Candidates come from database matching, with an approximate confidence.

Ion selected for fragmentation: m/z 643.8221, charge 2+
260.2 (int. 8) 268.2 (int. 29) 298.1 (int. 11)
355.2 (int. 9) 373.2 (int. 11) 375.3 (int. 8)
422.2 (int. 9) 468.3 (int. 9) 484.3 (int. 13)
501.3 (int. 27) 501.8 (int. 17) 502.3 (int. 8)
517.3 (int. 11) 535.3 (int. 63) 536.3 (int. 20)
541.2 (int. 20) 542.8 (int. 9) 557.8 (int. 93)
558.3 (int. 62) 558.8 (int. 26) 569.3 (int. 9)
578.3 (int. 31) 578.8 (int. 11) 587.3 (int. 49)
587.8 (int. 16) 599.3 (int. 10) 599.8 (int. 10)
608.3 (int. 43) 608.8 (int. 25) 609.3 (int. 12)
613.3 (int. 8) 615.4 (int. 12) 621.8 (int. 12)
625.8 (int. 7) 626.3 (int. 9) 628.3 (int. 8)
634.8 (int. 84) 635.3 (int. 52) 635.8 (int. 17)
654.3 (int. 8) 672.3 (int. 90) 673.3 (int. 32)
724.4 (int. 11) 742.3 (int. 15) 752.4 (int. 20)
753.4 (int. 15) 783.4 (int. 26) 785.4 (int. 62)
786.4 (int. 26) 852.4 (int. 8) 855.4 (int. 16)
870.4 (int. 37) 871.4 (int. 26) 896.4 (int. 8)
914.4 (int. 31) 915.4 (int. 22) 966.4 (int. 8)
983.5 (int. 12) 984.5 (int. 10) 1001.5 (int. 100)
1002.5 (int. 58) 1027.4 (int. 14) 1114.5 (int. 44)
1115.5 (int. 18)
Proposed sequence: ATLSELHC[Carbamidomethyl]DKL (confidence 99%)
Modifications: carbamidomethylation on C8
Calculated mass: 1285.6336 Da
Error: -3.1 ppm
Cleavages seen: 10 of 10
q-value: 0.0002
From protein: Hemoglobin subunit beta (HBB, P68871)
Residues: 87-97
Neutral mass: 1285.630 Da
Order not fixed by the main ion series: none
Marked peaks: y(8) = 1001.5, y(9)++ = 557.8, y(5) = 672.3, precursor-H2O++ = 634.8, y(4) = 535.3, y(6) = 785.4, y(8) iso1 = 1002.5, y(9) = 1114.5, y(10)++ = 608.3, y(5) iso1 = 673.3, y(7) = 914.4, b(10)++ = 578.3, b(3)-H2O = 268.2, y(8)++ = 501.3, y(6) iso1 = 786.4, y(7) iso1 = 915.4, y(4) iso1 = 536.3, b(7) = 752.4, y(9) iso1 = 1115.5, b(9) = 1027.4, b(5)-H2O = 484.3, y(8)-H2O = 983.5, b(6) = 615.4, a(7) = 724.4, y(4)-H2O = 517.3, b(4) = 373.2, b(4)-H2O = 355.2, y(3) = 375.3, y(5)-H2O = 654.3, y(2) = 260.2, y(7)-H2O = 896.4

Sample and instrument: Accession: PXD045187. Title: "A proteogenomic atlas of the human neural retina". Sample from Homo sapiens. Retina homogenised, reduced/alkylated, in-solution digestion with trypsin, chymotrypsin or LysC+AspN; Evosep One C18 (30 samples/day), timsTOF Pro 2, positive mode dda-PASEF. Sample details: material: neural retina; clinical group: healthy (no visual impairment). Protease used: chymotrypsin. These spectra were measured on timsTOF Pro 2. Fragment masses are of low resolution, good to about 0.5 m/z.